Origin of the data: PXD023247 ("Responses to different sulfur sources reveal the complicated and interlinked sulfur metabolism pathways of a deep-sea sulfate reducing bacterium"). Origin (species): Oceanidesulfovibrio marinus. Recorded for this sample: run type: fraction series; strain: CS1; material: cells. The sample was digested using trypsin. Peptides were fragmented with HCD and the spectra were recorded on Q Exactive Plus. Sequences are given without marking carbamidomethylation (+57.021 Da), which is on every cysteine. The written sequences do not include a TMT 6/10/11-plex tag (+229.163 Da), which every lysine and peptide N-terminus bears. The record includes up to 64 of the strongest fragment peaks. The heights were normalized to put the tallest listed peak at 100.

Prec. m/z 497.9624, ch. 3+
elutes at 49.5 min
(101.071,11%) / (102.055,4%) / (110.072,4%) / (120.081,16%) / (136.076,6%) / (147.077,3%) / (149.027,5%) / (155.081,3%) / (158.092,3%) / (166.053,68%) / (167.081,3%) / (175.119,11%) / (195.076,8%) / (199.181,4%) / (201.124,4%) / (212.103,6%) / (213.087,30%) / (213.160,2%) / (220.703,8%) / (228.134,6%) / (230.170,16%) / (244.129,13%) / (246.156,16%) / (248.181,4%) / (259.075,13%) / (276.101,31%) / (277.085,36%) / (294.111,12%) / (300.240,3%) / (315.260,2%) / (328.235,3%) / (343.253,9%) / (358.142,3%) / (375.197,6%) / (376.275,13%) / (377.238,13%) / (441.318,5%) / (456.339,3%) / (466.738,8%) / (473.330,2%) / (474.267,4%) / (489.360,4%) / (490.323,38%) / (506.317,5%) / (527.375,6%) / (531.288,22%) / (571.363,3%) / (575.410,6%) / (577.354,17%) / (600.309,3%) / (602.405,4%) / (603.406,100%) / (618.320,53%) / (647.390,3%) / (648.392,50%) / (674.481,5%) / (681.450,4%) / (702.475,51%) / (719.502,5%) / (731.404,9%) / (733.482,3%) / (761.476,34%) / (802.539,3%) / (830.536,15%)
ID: LYAALISGVEAR (99%)
Chemical formula: C65[13C]4H115N16[15N]O19
Mass error: -0.4 ppm
Matched intensity: 33%
Bond coverage: 11 of 11
Order not shown by the fragments: none
Assignments:
(101.071,11%) [n/a] / (102.055,4%) [imm. E] / (110.072,4%) [n/a] / (120.081,16%) [n/a] / (136.076,6%) [imm. Y] / (147.077,3%) [n/a] / (149.027,5%) [n/a] / (155.081,3%) [n/a] / (158.092,3%) [y1-NH3] / (166.053,68%) [n/a] / (167.081,3%) [n/a] / (175.119,11%) [y1] / (195.076,8%) [n/a] / (199.181,4%) [n/a] / (201.124,4%) [n/a] / (212.103,6%) [n/a] / (213.087,30%) [n/a] / (213.160,2%) [n/a] / (220.703,8%) [n/a] / (228.134,6%) [n/a] / (230.170,16%) [intact tag] / (244.129,13%) [internal SGV] / (246.156,16%) [y2] / (248.181,4%) [n/a] / (259.075,13%) [n/a] / (276.101,31%) [n/a] / (277.085,36%) [n/a] / (294.111,12%) [n/a] / (300.240,3%) [n/a] / (315.260,2%) [a1] / (328.235,3%) [n/a] / (343.253,9%) [b1] / (358.142,3%) [n/a] / (375.197,6%) [y3] / (376.275,13%) [n/a] / (377.238,13%) [n/a] / (441.318,5%) [n/a] / (456.339,3%) [n/a] / (466.738,8%) [n/a] / (473.330,2%) [n/a] / (474.267,4%) [y4] / (489.360,4%) [n/a] / (490.323,38%) [n/a] / (506.317,5%) [b2] / (527.375,6%) [n/a] / (531.288,22%) [y5] / (571.363,3%) [n/a] / (575.410,6%) [n/a] / (577.354,17%) [b3] / (600.309,3%) [y6-H2O] / (602.405,4%) [n/a] / (603.406,100%) [n/a] / (618.320,53%) [y6] / (647.390,3%) [n/a] / (648.392,50%) [b4] / (674.481,5%) [n/a] / (681.450,4%) [n/a] / (702.475,51%) [n/a] / (719.502,5%) [n/a] / (731.404,9%) [y7] / (733.482,3%) [a5] / (761.476,34%) [b5] / (802.539,3%) [n/a] / (830.536,15%) [n/a]